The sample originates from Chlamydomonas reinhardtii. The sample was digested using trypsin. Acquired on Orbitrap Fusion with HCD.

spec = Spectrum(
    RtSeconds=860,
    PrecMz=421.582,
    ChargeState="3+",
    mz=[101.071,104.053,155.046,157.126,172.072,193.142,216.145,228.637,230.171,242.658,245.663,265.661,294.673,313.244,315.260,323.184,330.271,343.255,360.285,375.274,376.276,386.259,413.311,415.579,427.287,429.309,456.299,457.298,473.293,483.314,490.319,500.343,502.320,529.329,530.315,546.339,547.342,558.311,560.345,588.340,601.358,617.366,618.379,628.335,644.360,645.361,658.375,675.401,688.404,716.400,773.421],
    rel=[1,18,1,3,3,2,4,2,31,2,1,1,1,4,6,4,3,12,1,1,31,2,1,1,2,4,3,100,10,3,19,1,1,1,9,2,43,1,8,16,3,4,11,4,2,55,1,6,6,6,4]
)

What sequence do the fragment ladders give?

Precursor: m/z 421.582; charge: 3+; neutral mass: 1261.724 Da.

Stepping through the y ions from the C-terminus, beginning from water plus a proton (19.018):
y1 376.276: +357.258 = K(+229.16)
y2 490.319: +114.043 = N
y3 547.342: +57.023 = G
y4 618.379: +71.037 = A
y5 675.401: +57.022 = G
From the last y ion to the whole peptide (MH+): 587.33 = residues not identified by this step

The b ladder begins at 1.007 (a proton) and is read from the N-terminus:
b1 343.255: +342.248 = L/I with the terminal +229.16
b2 457.298: +114.043 = N
b3 588.340: +131.042 = M
b4 645.361: +57.021 = G
b5 716.400: +71.039 = A
b6 773.421: +57.021 = G
Difference between MH+ less water and the last b ion: 471.30 = possibly K(+229.16) + N

The sequence assigned to this spectrum is [TMT6plex]-INMGAGNK[TMT6plex], and its computed mass is 1261.722 Da. Caveat: nothing in these steps tells L from I.

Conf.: almost certain, 99%
Labelled peaks: 104.053 is imm M | 172.072 is internal GN | 230.171 is tag ion | 245.663 is y2^2 | 265.661 is y3-NH3^2 | 315.260 is a1 | 343.255 is b1 | 376.276 is y1 | 415.579 is p-H2O^3 | 457.298 is b2 | 473.293 is y2-NH3 | 490.319 is y2 | 529.329 is y3-H2O | 530.315 is y3-NH3 | 547.342 is y3 | 560.345 is a3 | 588.340 is b3 | 601.358 is y4-NH3 | 617.366 is a4 | 618.379 is y4 | 628.335 is b4-NH3 | 645.361 is b4 | 658.375 is y5-NH3 | 675.401 is y5 | 688.404 is a5 | 716.400 is b5 | 773.421 is b6